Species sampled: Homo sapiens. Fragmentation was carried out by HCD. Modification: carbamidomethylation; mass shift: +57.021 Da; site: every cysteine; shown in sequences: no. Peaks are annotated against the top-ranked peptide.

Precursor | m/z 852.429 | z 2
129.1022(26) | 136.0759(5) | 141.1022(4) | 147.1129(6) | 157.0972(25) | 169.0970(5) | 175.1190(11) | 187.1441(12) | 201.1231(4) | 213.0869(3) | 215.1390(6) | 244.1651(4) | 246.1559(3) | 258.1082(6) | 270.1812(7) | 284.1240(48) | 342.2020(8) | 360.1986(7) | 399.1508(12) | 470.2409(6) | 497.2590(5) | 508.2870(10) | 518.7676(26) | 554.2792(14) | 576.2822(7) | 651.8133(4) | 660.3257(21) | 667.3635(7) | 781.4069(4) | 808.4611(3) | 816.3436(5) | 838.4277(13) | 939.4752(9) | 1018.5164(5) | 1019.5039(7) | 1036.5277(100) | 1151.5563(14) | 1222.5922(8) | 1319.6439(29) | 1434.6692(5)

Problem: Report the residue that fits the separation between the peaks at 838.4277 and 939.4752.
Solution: Taking the difference yields 101.0475, in agreement with threonine (T), residue mass 101.0477.

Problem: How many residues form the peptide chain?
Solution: Length: 16 residues.

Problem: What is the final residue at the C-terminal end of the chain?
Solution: Arginine (R)

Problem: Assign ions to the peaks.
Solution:
175.12,y1
246.16,y2
360.20,y3
497.26,y4
554.28,y5
667.36,y6
781.41,y7
838.43,y8
939.48,y9
470.24,y9^2
1036.53,y10
518.77,y10^2
1151.56,y11
576.28,y11^2
1222.59,y12
1319.64,y13
660.33,y13^2
1434.67,y14
157.10,b1
270.18,b2
1018.52,y10-H2O
1019.50,y10-NH3
651.81,y13-NH3^2
129.10,a1
141.10,int PA-CO
169.10,int PA
213.09,int DP
284.12,int DPA
399.15,int DPAD

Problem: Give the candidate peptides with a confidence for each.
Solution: (+43.01)-ILDPADPTGNLGHNAR
Assignment confidence: 0.99

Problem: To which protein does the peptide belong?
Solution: 2'-5'-oligoadenylate synthase 3 (OAS3, Q9Y6K5), residues 1038 to 1053.

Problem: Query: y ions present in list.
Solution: y1, y2, y3, y4, y5, y6, y7, y8, y9, y10, y11, y12, y13 and y14.

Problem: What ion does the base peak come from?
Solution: You are looking at y10 at m/z 1036.5277, which corresponds to the last 10 residues (PTGNLGHNAR), charge 1+.

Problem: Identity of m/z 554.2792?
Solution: The signal at m/z 554.2792 is annotated y5: the last 5 residues (GHNAR), charge 1+.